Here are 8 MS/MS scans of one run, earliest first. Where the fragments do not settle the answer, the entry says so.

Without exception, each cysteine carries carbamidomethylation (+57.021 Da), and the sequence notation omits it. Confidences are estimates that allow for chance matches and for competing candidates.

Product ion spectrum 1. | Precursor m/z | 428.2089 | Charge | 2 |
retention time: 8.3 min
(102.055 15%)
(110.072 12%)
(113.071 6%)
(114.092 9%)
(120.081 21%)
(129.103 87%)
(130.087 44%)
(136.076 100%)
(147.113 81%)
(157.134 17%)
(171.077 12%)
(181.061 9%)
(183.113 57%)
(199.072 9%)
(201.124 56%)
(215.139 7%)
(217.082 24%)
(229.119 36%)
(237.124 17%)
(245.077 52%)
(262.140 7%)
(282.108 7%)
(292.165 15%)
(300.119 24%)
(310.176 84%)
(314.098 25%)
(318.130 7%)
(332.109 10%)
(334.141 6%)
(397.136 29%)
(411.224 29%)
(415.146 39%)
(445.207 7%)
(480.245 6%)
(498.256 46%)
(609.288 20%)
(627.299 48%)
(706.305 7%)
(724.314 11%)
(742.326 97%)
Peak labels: {"147.11": "y1+", "310.18": "y2+", "411.22": "y3+", "498.26": "y4+", "627.30": "y5+", "742.33": "y6+", "229.12": "b2+", "129.10": "y1-H2O+", "130.09": "y1-NH3+", "292.17": "y2-H2O+", "480.25": "y4-H2O+", "609.29": "y5-H2O+", "724.31": "y6-H2O+", "201.12": "a2+", "199.07": "int(ES-H2O)", "217.08": "int(ES)", "245.08": "int(DE)", "300.12": "int(EST-H2O)", "314.10": "int(DES-H2O)", "318.13": "int(EST)", "332.11": "int(DES)", "102.06": "Imm-E", "136.08": "Imm-Y"}
Peptide: LDESTYK (near certain)
Chemical formula: C37H58N8O15 | Calculated mass: 854.4022 Da | Bonds covered: 6 of 6 | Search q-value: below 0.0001 | Precursor neutral mass: 854.403 Da

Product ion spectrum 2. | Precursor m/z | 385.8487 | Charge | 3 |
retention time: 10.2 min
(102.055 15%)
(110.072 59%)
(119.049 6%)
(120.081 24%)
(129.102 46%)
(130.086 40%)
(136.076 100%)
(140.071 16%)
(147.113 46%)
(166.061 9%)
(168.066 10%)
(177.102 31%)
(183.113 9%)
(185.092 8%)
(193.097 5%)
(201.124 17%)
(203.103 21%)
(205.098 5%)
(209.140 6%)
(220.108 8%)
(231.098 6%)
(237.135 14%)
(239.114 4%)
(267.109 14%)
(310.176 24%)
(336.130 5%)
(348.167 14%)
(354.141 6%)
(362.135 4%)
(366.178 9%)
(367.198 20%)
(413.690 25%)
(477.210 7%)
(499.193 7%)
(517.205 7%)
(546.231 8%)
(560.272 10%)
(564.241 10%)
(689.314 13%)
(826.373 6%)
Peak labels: {"147.11": "y1+", "310.18": "y2+", "560.27": "y4+", "689.31": "y5+", "826.37": "y6+", "413.69": "y6++", "231.10": "b2+", "129.10": "y1-H2O+", "130.09": "y1-NH3+", "203.10": "a2+", "209.14": "int(VH-CO)", "237.14": "int(VH)", "239.11": "int(HE-CO)", "267.11": "int(HE)", "336.13": "int(HES-H2O)", "348.17": "int(EVH-H2O)", "354.14": "int(HES)", "366.18": "int(EVH)", "517.21": "int(HESY)", "102.06": "Imm-E", "110.07": "Imm-H", "136.08": "Imm-Y"}
Peptide: TEVHESYYK (near certain)
Chemical formula: C52H74N12O18 | Calculated mass: 1154.5244 Da | Bonds covered: 6 of 8 | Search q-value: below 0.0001 | Precursor neutral mass: 1154.524 Da

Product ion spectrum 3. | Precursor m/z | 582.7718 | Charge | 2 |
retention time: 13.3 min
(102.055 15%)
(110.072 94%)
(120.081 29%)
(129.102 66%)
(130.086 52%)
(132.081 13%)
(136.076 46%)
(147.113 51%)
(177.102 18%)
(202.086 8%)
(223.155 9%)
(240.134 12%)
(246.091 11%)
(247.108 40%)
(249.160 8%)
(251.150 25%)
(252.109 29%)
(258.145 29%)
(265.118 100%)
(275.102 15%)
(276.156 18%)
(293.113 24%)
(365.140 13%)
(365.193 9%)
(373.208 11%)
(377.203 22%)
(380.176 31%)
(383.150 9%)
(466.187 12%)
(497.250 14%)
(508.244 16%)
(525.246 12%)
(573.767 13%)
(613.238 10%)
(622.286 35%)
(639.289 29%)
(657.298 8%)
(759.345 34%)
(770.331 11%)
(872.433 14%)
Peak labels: {"147.11": "y1+", "276.16": "y2+", "377.20": "y3+", "508.24": "y4+", "622.29": "y5+", "759.35": "y6+", "380.18": "y6++", "872.43": "y7+", "293.11": "b2+", "657.30": "b5+", "129.10": "y1-H2O+", "130.09": "y1-NH3+", "258.15": "y2-H2O+", "275.10": "b2-H2O+", "525.25": "b4-H2O+", "639.29": "b5-H2O+", "770.33": "b6-H2O+", "102.06": "a1+", "265.12": "a2+", "573.77": "precursor-H2O++", "223.16": "int(LH-CO)", "246.09": "int(NM)", "251.15": "int(LH)", "252.11": "int(HN)", "365.19": "int(LHN)", "383.15": "int(HNM)", "110.07": "Imm-H", "136.08": "Imm-Y"}
Peptide: EYLHNMTEK (near certain)
Chemical formula: C50H77N13O17S | Calculated mass: 1163.5281 Da | Bonds covered: 7 of 8 | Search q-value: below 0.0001 | Precursor neutral mass: 1163.529 Da

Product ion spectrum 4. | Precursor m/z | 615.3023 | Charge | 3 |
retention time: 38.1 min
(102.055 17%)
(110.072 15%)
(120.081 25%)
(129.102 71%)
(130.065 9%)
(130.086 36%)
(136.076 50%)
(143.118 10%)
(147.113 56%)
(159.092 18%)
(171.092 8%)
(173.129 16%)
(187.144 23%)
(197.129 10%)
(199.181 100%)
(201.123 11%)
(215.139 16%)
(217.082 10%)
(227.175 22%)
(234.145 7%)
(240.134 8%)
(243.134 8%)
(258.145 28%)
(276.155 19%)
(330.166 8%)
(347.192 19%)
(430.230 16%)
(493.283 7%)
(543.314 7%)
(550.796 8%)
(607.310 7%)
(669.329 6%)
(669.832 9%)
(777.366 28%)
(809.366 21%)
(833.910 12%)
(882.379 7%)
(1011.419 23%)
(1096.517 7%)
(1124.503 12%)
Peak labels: {"147.11": "y1+", "276.16": "y2+", "347.19": "y3+", "607.31": "y5+", "809.37": "y13++", "227.18": "b2+", "129.10": "y1-H2O+", "130.09": "y1-NH3+", "258.15": "y2-H2O+", "330.17": "y3-NH3+", "430.23": "y4-CH4SO+", "543.31": "y5-CH4SO+", "777.37": "y13-CH4SO++", "199.18": "a2+", "173.13": "int(LS-CO)", "201.12": "int(LS)", "215.14": "int(EI-CO)", "217.08": "int(SE)", "243.13": "int(EI)", "102.06": "Imm-E", "136.08": "Imm-Y"}
Peptide: ILSEMRSQYEIM[+15.9949]AEK (likely); or ILSEM[+15.9949]RSQYEIMAEK (long shot)
The peaks do not settle the modification site.
Precursor neutral mass: 1842.885 Da

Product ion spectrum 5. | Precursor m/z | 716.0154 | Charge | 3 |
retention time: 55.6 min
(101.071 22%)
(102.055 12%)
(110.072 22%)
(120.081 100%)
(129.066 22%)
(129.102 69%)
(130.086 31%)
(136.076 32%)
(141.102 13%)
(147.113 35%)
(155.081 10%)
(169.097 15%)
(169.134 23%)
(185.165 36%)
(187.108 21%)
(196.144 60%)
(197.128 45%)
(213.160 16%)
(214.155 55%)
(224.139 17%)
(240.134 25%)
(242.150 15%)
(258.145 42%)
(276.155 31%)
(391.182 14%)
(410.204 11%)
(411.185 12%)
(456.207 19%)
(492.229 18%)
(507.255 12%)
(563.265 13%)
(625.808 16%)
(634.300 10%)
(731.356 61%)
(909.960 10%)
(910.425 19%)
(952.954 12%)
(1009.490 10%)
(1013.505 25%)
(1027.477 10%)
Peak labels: {"147.11": "y1+", "276.16": "y2+", "391.18": "y3+", "492.23": "y4+", "563.27": "y5+", "634.30": "y6+", "731.36": "y7+", "952.95": "y17++", "1009.49": "y18++", "242.15": "b2+", "129.10": "y1-H2O+", "130.09": "y1-NH3+", "258.15": "y2-H2O+", "224.14": "b2-H2O+", "410.20": "b4-H2O+", "411.19": "b4-NH3+", "910.43": "b8-NH3+", "625.81": "b11-H2O++", "101.07": "a1+", "214.16": "a2+", "141.10": "int(PA-CO)", "169.10": "int(PA)", "240.13": "int(PAA)", "456.21": "int(PAATD)", "102.06": "Imm-E", "120.08": "Imm-F"}
Peptide: QIADVERDVQNFPAATDEK (very likely)
Chemical formula: C91H144N26O34 | Calculated mass: 2145.0338 Da | Bonds covered: 9 of 18 | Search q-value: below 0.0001 | Precursor neutral mass: 2145.024 Da

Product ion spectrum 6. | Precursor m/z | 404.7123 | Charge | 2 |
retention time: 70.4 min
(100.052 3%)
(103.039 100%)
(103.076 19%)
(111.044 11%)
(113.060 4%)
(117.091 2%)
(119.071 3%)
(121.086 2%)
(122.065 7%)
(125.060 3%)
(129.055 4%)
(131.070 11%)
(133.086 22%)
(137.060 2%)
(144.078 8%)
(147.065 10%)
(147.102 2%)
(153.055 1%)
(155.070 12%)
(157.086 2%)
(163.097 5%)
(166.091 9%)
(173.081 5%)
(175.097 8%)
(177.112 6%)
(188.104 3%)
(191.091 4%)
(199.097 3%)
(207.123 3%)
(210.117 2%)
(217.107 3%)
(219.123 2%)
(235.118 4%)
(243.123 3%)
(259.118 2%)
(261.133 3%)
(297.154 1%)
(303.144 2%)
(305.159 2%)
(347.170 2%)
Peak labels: {"347.17": "b3+"}
Peptide: KMSVMGR (toss-up)
Precursor neutral mass: 807.410 Da

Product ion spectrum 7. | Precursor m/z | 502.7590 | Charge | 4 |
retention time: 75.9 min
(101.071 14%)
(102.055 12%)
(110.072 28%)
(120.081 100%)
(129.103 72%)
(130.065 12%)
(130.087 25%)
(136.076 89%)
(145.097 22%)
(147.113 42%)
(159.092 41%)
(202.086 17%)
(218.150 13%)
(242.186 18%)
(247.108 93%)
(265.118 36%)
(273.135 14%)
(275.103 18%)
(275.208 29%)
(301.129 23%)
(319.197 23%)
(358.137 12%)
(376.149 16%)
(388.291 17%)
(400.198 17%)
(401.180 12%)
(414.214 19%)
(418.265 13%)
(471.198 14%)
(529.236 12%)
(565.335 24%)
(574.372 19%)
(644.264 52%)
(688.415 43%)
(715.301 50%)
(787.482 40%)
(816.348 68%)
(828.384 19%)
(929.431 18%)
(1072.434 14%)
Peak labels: {"147.11": "y1+", "275.21": "y2+", "388.29": "y3+", "574.37": "y4+", "688.42": "y5+", "787.48": "y6+", "129.10": "y1-H2O+", "130.09": "y1-NH3+", "275.10": "b2-H2O+", "376.15": "b3-H2O+", "102.06": "a1+", "265.12": "a2+", "400.20": "int(VNW)", "414.21": "int(NWL)", "136.08": "Imm-Y", "159.09": "Imm-W"}
Peptide: EYTAGREADDIVNWLKK (very likely)
Chemical formula: C89H138N24O29 | Calculated mass: 2007.0062 Da | Bonds covered: 6 of 16 | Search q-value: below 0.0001 | Precursor neutral mass: 2007.007 Da

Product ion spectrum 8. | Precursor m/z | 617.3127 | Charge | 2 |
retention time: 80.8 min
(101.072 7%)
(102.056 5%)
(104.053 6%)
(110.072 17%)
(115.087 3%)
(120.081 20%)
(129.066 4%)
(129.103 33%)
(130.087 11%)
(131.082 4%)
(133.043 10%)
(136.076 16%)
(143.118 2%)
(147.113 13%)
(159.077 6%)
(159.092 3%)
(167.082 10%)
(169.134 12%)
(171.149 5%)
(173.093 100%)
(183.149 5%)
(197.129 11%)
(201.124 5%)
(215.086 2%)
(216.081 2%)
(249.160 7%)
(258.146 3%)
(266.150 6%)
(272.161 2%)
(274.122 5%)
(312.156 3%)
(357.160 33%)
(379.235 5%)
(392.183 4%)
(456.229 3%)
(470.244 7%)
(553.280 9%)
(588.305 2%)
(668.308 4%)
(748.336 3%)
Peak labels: {"173.09": "y2+", "272.16": "y3+", "392.18": "b3+", "588.31": "b5+", "748.34": "b6+", "249.16": "a2+", "312.16": "int(DPV)", "357.16": "int(PVC)", "470.24": "int(PVCL)", "133.04": "Imm-C(cam)", "136.08": "Imm-Y"}
Peptide: IYDPVCLTVPG (near certain)
Chemical formula: C56H88N12O17S | Calculated mass: 1232.6111 Da | Bonds covered: 5 of 10 | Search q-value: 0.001 | Precursor neutral mass: 1232.611 Da

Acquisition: Species sampled: Mus musculus. Epithelial cells were lysed in boiling SDS buffer, digested with LysC by FASP and fractionated by SAX into pH fractions. Mucus samples were prepared by FASP with guanidinium chloride. Analysis was by nanoLC-MS/MS on a Q Exactive. Ions fragmented via HCD.